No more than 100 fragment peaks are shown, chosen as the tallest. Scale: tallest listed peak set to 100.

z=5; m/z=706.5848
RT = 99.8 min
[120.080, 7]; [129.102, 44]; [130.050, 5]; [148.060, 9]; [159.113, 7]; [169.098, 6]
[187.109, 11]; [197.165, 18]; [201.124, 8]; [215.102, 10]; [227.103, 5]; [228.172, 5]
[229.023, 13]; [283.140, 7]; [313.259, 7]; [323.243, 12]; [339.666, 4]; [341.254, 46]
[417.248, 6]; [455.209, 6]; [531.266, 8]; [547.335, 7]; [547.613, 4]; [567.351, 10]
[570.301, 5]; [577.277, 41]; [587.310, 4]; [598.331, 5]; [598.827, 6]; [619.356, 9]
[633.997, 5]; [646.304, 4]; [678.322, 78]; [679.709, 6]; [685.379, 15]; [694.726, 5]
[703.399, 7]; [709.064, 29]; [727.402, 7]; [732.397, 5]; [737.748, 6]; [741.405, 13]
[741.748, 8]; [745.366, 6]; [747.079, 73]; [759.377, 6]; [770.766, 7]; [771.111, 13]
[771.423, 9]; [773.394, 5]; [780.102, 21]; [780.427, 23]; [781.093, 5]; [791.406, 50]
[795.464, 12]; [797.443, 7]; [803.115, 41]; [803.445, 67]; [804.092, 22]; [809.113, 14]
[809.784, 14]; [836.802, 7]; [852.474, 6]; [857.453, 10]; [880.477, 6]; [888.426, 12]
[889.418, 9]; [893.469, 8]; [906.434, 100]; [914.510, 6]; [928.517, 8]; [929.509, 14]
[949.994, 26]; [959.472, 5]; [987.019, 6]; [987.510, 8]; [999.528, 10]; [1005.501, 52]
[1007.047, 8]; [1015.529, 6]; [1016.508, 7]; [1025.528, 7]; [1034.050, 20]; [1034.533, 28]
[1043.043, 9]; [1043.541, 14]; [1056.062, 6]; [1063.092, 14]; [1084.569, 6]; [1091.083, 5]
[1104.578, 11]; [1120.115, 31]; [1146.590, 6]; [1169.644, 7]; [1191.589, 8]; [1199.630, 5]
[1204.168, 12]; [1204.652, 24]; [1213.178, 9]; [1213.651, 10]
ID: KVIPELN(deam)GKLTGMAFRVPTANVSVVDLTC(cam)RLE (confidence 98%)
Modifications: deamidation on N7 and carbamidomethylation on C29 | Calculated monoisotopic mass: 3527.8844 Da | Precursor error: +0.9 ppm | Matched intensity: 56% | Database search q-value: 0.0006 | Source protein: Glyceraldehyde-3-phosphate dehydrogenase (GAPDH, P04406) | Location: 219-250 | Measured neutral mass: 3527.888 Da
Peak annotations: 120.08 imm. F | 130.05 y1-H2O | 148.06 y1 | 159.11 VS-CO internal | 169.10 VS-H2O internal | 187.11 VS internal | 215.10 VD internal | 227.10 PE internal | 228.17 b2 | 313.26 a3 | 323.24 b3-H2O | 339.67 y5++ | 341.25 b3 | 417.25 y3 | 531.27 LTC(cam)R internal | 547.34 b10++ | 567.35 b5 | 577.28 y4 | 587.31 y10-H2O++ | 619.36 b17+++ | 678.32 y5 | 685.38 b19+++ | 709.06 b20+++ | 727.40 b14++ | 747.08 b21+++ | 773.39 y6-H2O | 780.10 b22+++ | 791.41 y6 | 795.46 b7 | 809.11 b23+++ | 852.47 b8 | 888.43 y7-H2O | 889.42 y7-NH3 | 906.43 y7 | 928.52 b17++ | 1005.50 y8 | 1063.09 b20++ | 1104.58 y9 | 1120.12 b21++ | 1169.64 b22++ | 1191.59 y10 | 1204.17 b23-H2O++ | 1204.65 b23-NH3++ | 1213.18 b23++

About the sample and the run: The biological source of the sample is Homo sapiens. Conditions of this sample: material: frontal cortex; clinical group: Alzheimer's disease. Digestion: Lys-N. Instrument used: Orbitrap Eclipse. Fragmentation used: HCD.